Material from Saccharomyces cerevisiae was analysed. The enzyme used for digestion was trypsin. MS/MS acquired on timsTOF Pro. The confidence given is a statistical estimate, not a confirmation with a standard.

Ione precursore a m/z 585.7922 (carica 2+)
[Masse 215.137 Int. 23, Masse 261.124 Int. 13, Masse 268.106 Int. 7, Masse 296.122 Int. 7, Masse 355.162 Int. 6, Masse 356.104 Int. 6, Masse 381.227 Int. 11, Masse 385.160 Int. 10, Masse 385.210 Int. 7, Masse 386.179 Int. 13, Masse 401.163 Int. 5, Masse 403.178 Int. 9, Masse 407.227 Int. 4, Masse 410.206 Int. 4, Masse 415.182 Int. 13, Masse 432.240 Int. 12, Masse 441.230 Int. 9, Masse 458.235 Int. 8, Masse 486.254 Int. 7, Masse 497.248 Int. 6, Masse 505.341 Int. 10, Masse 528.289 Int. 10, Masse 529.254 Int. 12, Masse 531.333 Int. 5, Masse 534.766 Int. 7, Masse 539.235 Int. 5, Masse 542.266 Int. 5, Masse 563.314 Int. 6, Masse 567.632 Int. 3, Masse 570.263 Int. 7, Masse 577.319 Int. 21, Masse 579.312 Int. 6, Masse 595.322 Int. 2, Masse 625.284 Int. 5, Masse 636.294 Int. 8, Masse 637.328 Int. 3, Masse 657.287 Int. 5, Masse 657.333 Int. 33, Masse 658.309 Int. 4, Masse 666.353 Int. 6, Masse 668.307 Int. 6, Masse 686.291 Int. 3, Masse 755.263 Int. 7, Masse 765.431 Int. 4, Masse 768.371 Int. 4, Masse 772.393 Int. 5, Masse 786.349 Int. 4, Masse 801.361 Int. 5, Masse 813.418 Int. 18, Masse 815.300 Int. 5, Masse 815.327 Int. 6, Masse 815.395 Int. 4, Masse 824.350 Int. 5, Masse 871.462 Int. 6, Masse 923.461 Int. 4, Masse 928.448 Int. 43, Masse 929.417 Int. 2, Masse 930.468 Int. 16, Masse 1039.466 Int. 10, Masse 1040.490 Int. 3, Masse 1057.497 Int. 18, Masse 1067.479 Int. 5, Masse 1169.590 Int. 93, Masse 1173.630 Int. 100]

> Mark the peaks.
215.137 a2 | 381.227 y3 | 401.163 int EDGV | 415.182 b4 | 528.289 y4 | 529.254 y9++ | 625.284 b6-H2O | 657.333 y5 | 813.418 y7 | 928.448 y8 | 1039.466 y9-H2O | 1057.497 y9

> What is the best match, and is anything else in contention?
- IEDGVEFHPK (prob. 0.99)